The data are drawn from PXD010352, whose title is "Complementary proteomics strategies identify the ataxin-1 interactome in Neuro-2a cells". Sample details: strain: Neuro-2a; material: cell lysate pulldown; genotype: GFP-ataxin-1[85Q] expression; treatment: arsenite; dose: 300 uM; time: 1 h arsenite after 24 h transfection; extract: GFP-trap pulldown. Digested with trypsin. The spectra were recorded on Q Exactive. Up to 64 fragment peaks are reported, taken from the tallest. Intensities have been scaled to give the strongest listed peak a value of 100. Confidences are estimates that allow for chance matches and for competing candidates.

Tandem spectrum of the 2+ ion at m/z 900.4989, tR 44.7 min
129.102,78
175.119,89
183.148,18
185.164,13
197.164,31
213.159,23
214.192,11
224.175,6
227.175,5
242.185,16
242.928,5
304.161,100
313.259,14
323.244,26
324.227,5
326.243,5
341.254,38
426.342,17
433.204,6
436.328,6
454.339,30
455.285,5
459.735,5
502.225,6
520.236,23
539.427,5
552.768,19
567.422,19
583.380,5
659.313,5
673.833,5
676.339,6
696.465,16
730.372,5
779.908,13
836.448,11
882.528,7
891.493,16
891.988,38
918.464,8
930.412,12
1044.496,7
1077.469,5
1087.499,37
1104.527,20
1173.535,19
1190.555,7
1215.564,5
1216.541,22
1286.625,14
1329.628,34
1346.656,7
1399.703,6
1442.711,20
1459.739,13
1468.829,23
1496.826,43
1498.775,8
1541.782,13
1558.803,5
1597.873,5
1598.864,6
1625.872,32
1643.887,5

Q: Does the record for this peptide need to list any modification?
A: The answer is no.

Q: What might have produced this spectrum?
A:
  KLVILEGELERSEER [0.99]

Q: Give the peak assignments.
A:
y1 175.119
internal LV-CO 185.164
internal LV 213.159
a2 214.192
b2-H2O 224.175
internal IL 227.175
b2 242.185
y2 304.161
a3 313.259
b3-H2O 323.244
b3-NH3 324.227
internal LVI 326.243
b3 341.254
a4 426.342
y3 433.204
b4-H2O 436.328
b4 454.339
internal VILE 455.285
y7^2+ 459.735
y4-H2O 502.225
y4 520.236
a5 539.427
y9^2+ 552.768
b5 567.422
y5-NH3 659.313
y11^2+ 673.833
y5 676.339
b6 696.465
y12^2+ 730.372
y13^2+ 779.908
y14^2+ 836.448
b8 882.528
p-H2O^2+ 891.493
p-NH3^2+ 891.988
y7 918.464
y9-NH3 1087.499
y9 1104.527
y10-H2O 1215.564
y10-NH3 1216.541
y11-NH3 1329.628
y11 1346.656
y12-NH3 1442.711
y12 1459.739
a13 1468.829
b13 1496.826
y13-NH3 1541.782
y13 1558.803
a14 1597.873
a14 iso1 1598.864
b14 1625.872

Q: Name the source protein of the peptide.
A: Tropomyosin beta chain (Tpm2, P58774), residues 168 to 182.

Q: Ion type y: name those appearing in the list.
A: y1, y2, y3, y4, y5, y7, y9, y11, y12, y13 and y14.